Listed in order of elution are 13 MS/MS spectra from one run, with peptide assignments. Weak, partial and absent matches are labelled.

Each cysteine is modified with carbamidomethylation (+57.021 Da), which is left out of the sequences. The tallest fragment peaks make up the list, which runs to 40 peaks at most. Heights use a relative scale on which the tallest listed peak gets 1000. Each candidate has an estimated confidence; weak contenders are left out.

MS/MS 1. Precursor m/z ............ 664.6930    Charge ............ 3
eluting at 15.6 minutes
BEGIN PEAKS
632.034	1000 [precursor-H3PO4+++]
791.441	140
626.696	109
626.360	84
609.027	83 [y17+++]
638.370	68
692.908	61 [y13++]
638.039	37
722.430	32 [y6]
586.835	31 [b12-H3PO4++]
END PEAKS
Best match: S[Phospho]VGQRPVPGVGRPKPQPR
Certainty: about even, 60%

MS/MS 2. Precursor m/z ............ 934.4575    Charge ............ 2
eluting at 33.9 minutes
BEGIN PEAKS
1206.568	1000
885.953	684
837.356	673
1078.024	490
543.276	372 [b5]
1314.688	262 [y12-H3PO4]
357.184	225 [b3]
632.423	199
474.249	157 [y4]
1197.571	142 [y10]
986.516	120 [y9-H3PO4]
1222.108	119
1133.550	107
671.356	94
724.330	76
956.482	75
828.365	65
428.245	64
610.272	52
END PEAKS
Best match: LENVSQLSLDKS[Phospho]PTEK
Certainty: more likely than not, 80%
Other possibilities: LENVSQLS[Phospho]LDKSPTEK [less likely, 10%]
These differ only in where the modification sits.

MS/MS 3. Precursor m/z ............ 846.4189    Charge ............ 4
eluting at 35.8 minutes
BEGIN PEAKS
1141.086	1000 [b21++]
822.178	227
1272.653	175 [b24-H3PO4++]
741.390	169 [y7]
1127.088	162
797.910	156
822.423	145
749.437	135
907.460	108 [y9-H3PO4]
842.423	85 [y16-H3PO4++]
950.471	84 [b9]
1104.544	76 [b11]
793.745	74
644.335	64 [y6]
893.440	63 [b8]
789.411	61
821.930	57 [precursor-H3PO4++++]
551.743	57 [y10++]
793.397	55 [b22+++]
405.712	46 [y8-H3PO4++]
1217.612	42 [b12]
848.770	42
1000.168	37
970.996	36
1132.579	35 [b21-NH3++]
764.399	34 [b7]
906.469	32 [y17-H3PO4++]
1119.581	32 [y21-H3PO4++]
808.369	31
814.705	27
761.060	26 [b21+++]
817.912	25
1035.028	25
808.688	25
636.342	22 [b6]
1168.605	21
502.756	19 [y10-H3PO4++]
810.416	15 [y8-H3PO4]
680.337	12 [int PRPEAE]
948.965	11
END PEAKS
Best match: [Gln->pyro-Glu]-QGRPTLQEGPGLQQKPRPEAEPPS[Phospho]PPSGDLR
Certainty: highly likely, 90%
Modified residues: cyclisation to pyroglutamate on the N-terminus and phosphorylation on S24
Formula: C142H229N44O50P
Bond coverage: 10 of 30
Order not fixed by the main ion series: Q1-L6, P10-G11, Q13-E21, P23-S24, P26-R31

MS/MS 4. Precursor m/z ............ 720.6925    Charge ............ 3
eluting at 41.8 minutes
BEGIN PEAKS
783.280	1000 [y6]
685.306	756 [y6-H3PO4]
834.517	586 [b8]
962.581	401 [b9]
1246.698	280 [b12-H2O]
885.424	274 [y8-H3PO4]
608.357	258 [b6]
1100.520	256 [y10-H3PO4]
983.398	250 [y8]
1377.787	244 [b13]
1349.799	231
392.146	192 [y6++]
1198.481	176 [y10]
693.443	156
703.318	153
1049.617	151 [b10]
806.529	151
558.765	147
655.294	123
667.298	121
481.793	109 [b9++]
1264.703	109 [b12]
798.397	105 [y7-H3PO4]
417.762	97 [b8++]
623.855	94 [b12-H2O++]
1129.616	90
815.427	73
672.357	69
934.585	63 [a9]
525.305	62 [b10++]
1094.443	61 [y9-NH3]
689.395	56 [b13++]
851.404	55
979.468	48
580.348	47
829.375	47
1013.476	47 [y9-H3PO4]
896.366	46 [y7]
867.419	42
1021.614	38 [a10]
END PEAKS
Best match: GSRPPLILQSQSLPCSS[Phospho]PR
Certainty: more likely than not, 65%
Other possibilities: GSRPPLILQSQSLPCS[Phospho]SPR [less likely, 25%]
These differ only in where the modification sits.

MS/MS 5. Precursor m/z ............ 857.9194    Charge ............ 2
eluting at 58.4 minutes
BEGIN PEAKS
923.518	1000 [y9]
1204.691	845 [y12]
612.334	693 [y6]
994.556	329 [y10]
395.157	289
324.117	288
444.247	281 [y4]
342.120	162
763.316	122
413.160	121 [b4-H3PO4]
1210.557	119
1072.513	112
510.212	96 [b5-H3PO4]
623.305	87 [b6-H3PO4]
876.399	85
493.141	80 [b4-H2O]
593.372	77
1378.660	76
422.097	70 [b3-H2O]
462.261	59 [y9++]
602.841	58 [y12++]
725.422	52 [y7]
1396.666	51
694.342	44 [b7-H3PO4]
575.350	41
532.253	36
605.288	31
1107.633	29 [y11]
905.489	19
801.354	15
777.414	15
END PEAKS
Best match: [Acetyl]-S[Phospho]ETAPLAPTIPAPAEK
Certainty: highly likely, 85%
Modified residues: acetylation on the N-terminus and phosphorylation on S1
Formula: C73H120N17O28P
Bond coverage: 7 of 15
Order not fixed by the main ion series: S1-A4, P8-T9, P11-A12, P13-K16

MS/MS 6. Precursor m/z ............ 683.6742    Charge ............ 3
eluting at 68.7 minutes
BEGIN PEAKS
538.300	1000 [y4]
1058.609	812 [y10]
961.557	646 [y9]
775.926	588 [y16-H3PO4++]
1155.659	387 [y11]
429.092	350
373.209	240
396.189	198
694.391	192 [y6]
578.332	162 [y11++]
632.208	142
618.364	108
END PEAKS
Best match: ATDIPASAS[Phospho]PPPVAGVPFFK
Certainty: more likely than not, 70%
Other possibilities: ATDIPAS[Phospho]ASPPPVAGVPFFK [less likely, 15%]
These differ only in where the modification sits.

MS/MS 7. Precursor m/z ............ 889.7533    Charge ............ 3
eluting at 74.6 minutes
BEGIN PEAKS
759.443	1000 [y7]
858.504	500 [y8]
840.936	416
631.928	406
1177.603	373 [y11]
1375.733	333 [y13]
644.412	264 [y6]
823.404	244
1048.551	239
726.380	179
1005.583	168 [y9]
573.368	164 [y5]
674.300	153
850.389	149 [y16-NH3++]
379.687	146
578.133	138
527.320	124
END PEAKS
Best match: AGAPGPGLGLCSSS[Phospho]PTGDFVDASVLVR
Certainty: about even, 60%
Other possibilities: AGAPGPGLGLCS[Phospho]SSPTGDFVDASVLVR [less likely, 15%]; AGAPGPGLGLCSS[Phospho]SPTGDFVDASVLVR [less likely, 15%]
These differ only in where the modification sits.

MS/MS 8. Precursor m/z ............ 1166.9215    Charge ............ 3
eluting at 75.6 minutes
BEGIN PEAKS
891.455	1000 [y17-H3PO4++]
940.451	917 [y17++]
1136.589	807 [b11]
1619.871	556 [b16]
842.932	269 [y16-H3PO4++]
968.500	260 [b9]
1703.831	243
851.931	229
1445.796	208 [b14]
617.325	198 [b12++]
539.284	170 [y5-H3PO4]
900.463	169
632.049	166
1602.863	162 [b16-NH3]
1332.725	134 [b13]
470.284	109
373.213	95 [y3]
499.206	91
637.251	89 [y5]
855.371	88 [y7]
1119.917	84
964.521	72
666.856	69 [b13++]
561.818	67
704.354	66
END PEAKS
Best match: KILDPNTGEPAPVLSSPPPADVSTFLAFPS[Phospho]PEK
Certainty: highly likely, 90%
Modified residues: phosphorylation on S30
Formula: C157H245N36O52P
Bond coverage: 9 of 32
Order not fixed by the main ion series: K1-E9, P10-A11, P17-L26, A27-F28, P29-S30, P31-K33

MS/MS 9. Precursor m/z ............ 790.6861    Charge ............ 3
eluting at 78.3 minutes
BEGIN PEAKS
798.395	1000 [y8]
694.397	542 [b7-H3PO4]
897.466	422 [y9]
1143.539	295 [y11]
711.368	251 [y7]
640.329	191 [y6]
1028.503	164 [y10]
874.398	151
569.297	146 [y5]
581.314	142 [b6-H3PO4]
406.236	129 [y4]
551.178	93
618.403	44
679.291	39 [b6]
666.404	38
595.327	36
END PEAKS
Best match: VAS[Phospho]MPLISSTCDMVSAAYASTK
Certainty: more likely than not, 80%

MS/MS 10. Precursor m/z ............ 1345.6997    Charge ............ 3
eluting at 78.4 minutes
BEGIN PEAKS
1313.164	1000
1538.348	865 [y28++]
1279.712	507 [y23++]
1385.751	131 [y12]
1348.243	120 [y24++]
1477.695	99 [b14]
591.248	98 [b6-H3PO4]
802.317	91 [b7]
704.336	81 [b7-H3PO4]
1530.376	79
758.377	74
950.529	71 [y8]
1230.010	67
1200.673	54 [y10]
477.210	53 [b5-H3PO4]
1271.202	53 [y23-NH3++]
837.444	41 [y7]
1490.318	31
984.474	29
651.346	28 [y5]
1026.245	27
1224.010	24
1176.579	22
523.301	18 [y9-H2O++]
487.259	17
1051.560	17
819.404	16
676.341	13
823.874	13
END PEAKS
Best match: [Gln->pyro-Glu]-QAS[Phospho]PQNLGTPGLLHPQTSPLLHSLVGQHILSVQQFTK
Certainty: highly likely, 85%
Modified residues: cyclisation to pyroglutamate on the N-terminus and phosphorylation on S3
Formula: C178H285N50O55P
Bond coverage: 9 of 36
Order not fixed by the main ion series: Q1-L7, G8-T9, P10-L13, P15-V25, G26-Q27, H28-I29, S31-V32, Q33-K37

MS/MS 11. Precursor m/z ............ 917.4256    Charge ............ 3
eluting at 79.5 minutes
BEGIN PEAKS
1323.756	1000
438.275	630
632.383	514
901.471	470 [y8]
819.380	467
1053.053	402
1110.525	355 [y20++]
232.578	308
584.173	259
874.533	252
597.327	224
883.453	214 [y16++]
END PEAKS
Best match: SESGGLGVS[Phospho]MVEYVLSSSPADKLDSR
Certainty: less likely, 25%
Other possibilities: S[Phospho]ESGGLGVSMVEYVLSSSPADKLDSR [less likely, 15%]; SESGGLGVSMVEYVLSSS[Phospho]PADKLDSR [less likely, 10%]
These differ only in where the modification sits.

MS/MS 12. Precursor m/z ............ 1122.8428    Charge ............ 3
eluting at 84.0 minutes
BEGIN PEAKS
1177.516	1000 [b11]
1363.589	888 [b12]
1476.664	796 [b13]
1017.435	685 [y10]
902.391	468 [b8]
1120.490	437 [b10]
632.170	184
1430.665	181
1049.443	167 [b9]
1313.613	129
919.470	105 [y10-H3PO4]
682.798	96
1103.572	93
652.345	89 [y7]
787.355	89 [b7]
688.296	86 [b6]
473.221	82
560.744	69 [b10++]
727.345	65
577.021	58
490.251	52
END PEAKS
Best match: RSDAEEVDFAGWLCSTIGLNQPST[Phospho]PTHAAGV
Certainty: more likely than not, 65%
Other possibilities: RSDAEEVDFAGWLCSTIGLNQPS[Phospho]TPTHAAGV [less likely, 25%]
These differ only in where the modification sits.

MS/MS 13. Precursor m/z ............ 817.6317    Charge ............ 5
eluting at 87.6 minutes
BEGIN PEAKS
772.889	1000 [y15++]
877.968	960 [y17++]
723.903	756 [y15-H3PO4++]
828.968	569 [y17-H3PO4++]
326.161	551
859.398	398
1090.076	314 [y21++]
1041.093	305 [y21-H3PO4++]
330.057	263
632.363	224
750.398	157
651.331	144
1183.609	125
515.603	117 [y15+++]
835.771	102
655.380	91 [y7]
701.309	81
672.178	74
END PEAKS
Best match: LASVLLYSDYGIGEVPVEPLDVPLPSTIRPAS[Phospho]PVAGSPK
Certainty: about even, 50%

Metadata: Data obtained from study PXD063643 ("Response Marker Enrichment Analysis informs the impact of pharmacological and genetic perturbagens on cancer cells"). Source organism: Homo sapiens. This study builds and validates an enrichment method, Response Marker Enrichment Analysis, for inferring the effects of drugs on cancer cells from proteomics data. In this phosphoproteomics set, three acute myeloid leukaemia cell lines (P31/FUJ, MV4-11, HL-60) were treated with cytarabine for 2, 6 or 24 hours or left as controls, in triplicate, to build compound activity marker signatures. Recorded for this sample: strain: MV4-11; material: acute myeloid leukaemia cell line cells; health: acute myeloid leukaemia; treatment: cytarabine; dose: 2 µM; time: 2 h; extract: phosphopeptide enrichment (TiO2). Proteins were proteolysed with trypsin. MS used: Q Exactive.